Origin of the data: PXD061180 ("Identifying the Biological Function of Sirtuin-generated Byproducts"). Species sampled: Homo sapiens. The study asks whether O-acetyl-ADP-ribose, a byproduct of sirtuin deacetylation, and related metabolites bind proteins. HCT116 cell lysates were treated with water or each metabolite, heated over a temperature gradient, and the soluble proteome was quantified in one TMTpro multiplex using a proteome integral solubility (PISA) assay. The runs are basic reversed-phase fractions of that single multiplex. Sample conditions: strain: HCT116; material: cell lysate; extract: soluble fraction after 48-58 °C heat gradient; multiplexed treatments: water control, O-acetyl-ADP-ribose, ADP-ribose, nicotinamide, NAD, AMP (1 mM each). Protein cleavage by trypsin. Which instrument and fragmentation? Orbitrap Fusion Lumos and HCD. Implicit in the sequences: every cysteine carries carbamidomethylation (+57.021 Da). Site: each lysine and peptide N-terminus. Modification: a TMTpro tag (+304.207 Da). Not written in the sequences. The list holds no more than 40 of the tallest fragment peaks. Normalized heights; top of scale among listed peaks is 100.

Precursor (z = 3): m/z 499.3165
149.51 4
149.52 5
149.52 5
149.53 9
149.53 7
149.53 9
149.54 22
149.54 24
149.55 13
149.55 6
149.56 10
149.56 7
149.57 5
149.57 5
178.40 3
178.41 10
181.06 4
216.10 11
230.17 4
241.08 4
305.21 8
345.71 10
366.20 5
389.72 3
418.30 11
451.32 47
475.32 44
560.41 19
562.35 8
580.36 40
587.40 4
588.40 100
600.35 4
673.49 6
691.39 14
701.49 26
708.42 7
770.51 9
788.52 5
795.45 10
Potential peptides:
  LGLLSQEK: 99%
Modifications: only the fixed ones; Molecular formula: C55[13C]14H120N12[15N]4O19; Precursor mass error: +0.7 ppm; Backbone bonds with an ion: 7 of 7; Protein match: Bcl-2-like protein 13 (BCL2L13, Q9BXK5); Protein positions: 23-30; Precursor neutral mass: 1494.928 Da; Cleavage: one end was not made by the enzyme; Residues the ladder does not order: none
What each peak is:
  451.32 y1
  580.36 y2
  708.42 y3
  795.45 y4
  418.30 b1
  475.32 b2
  588.40 b3
  701.49 b4
  788.52 b5
  562.35 y2-18
  691.39 y3-17
  345.71 y3-18^2
  389.72 y4-17^2
  770.51 b5-18
  560.41 a3
  673.49 a4
  216.10 int(SQ)
  305.21 intact tag